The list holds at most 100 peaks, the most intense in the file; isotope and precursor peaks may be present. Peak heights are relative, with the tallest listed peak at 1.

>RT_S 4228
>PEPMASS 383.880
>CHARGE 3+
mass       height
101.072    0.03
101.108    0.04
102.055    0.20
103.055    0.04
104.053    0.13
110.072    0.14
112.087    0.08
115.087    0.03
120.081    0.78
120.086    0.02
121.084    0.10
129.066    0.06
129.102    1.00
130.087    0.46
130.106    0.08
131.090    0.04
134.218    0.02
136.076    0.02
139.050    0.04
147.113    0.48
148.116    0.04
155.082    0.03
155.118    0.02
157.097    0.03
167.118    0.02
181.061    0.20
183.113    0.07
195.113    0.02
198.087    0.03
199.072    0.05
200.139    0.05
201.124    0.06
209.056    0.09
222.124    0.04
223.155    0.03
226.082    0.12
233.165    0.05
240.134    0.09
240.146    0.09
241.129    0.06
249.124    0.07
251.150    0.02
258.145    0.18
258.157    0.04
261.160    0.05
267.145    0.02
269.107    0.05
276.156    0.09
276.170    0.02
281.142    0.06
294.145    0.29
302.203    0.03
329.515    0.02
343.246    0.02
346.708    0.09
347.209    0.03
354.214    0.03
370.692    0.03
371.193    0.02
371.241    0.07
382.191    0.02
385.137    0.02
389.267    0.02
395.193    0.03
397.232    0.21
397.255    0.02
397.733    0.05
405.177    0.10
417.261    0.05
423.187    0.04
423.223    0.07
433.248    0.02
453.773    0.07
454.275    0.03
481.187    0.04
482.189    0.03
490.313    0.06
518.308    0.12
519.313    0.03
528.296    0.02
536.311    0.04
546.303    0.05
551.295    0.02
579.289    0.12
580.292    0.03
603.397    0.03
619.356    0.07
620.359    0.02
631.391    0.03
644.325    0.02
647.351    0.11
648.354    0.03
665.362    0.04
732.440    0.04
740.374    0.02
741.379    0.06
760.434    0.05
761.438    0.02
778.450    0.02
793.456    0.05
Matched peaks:
imm(K): 101.108
a1: 102.055
imm(R-NH3): 112.087
imm(F): 120.081
imm(F) M+1: 121.084
y1-H2O: 129.102
y1-NH3: 130.087
y1-H2O M+1: 130.106
y1-NH3 M+1: 131.090
y1: 147.113
y1 M+1: 148.116
b2-H2O: 226.082
y2-H2O: 258.145
y2: 276.156
y5 2+: 346.708
y5 2+ M+1: 347.209
internal LTR: 371.241
y6 2+: 397.232
y6 2+ M+1: 397.733
internal RLF: 417.261
y3: 423.223
y7 2+: 453.773
y7 2+ M+1: 454.275
internal TRLF: 518.308
internal TRLF M+1: 519.313
y4: 536.311
internal RLFE: 546.303
y6: 793.456
ID: ENLTRLFEK
Confidence in the match: 99%
Mods: none | Elemental formula: C51H84N14O16 | Calculated mass: 1148.6190 Da | Intensity explained: 58% | Backbone bonds with an ion: 7 of 8 | Source protein: Transcription elongation factor SPT6 (Supt6h, Q62383) | Residues whose order the peaks leave open: E1-N2

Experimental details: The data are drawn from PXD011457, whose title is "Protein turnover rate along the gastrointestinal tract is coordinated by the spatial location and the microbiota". The sample analysed here came from Mus musculus. Cleavage enzyme: trypsin. Method used for fragmentation: HCD.